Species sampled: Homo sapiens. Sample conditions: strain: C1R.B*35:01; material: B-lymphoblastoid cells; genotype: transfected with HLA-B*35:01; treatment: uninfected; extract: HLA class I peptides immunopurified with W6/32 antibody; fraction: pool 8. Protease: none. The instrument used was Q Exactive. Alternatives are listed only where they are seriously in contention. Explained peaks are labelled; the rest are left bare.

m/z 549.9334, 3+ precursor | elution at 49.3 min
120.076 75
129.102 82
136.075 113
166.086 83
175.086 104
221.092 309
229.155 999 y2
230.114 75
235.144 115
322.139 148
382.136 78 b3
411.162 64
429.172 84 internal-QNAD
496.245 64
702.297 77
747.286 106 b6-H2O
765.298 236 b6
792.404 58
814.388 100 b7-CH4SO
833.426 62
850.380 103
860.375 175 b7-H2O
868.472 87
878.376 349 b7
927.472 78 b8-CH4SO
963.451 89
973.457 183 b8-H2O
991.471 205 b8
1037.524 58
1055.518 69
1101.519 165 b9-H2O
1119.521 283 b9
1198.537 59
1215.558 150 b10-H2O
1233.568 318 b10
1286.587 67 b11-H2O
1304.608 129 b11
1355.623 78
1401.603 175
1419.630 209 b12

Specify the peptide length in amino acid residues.
Peptide length = 14 residues.

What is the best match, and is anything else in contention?
#1 EDHVM(+15.99)HLLQNADPL (prob. 0.99)

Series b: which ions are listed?
b3, b6, b7, b8, b9, b10, b11 and b12.